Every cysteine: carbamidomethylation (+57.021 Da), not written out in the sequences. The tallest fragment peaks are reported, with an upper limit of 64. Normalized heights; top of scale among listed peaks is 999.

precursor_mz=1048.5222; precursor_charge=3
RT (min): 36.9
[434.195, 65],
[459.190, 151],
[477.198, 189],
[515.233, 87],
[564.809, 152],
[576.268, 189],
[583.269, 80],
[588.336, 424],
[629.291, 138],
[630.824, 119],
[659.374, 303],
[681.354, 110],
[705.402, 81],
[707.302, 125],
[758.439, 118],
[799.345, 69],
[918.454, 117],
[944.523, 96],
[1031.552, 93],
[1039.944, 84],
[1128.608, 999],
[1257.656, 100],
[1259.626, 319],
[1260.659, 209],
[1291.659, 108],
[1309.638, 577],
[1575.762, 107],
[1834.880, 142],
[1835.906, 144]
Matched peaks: internal PYSE 477.198 | y11++ 564.809 | internal PYSEV 576.268 | y6 588.336 | b6 629.291 | y7 659.374 | internal PELQNV 681.354 | y8 758.439 | y9 944.523 | y10 1031.552 | y11 1128.608 | b12 1309.638 | y17 1834.880
First choice: SAQLDNPELQNVPYSEVMPSWVAPLSSGK
Conf.: very likely
Precursor mass error: +5.3 ppm
Matched intensity: 64%
Backbone bonds with an ion: 8 of 28
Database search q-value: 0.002
Source protein: GAF domain protein (MXAN_2370, Q1D9T3)
Residues: 60-88
Precursor neutral mass: 3142.545 Da
Order not shown by the fragments: S1-N6, P7-V12, P13-M18, P24-K29

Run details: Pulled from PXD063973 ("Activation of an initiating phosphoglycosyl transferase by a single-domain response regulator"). The biological material was derived from Myxococcus xanthus DK 1622. Recorded for this sample: strain: DK1622 background; material: cells. Enzyme used for proteolysis: trypsin. Run on Orbitrap Exploris 480, fragmented with HCD.